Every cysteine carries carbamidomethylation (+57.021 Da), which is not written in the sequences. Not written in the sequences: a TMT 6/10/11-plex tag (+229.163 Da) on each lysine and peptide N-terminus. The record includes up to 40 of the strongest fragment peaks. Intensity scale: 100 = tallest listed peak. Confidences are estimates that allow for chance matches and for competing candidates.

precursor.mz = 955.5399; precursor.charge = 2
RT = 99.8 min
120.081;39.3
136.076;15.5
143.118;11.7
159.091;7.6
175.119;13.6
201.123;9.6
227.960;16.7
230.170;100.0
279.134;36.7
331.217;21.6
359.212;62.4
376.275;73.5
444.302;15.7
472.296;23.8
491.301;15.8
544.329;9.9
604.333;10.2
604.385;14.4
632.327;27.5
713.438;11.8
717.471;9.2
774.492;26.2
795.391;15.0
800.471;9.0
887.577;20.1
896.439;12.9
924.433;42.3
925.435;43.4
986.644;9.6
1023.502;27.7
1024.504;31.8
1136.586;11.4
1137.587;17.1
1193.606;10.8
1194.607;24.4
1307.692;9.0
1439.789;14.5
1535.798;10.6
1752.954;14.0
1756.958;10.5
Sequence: EICYEVLGLLDK
Estimated confidence: 99%
Modified residues: only the fixed ones
Theoretical neutral mass: 1909.0636 Da
Explained intensity: 71%
Backbone bonds with an ion: 11 of 11
Order not shown by the fragments: none
Peak labels:
mz,ion
376.275,y1
491.301,y2
604.385,y3
717.471,y4
774.492,y5
887.577,y6
986.644,y7
359.212,b1
472.296,b2
632.327,b3
795.391,b4
924.433,b5
1023.502,b6
1136.586,b7
1193.606,b8
331.217,a1
444.302,a2
604.333,a3
896.439,a5
136.076,imm(Y)
230.170,cleaved tag
925.435,b5 13C
1024.504,b6 13C

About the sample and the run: The origin of the sample is Drosophila melanogaster. Experimental condition: material: embryos; time: 18-24 h after egg laying; extract: anti-HA immunoprecipitation; mixed conditions: BRWD3-HA IP and Oregon-R control IP, 3 replicates each. The protease here was trypsin. Instrument = Orbitrap Fusion; fragmentation = HCD.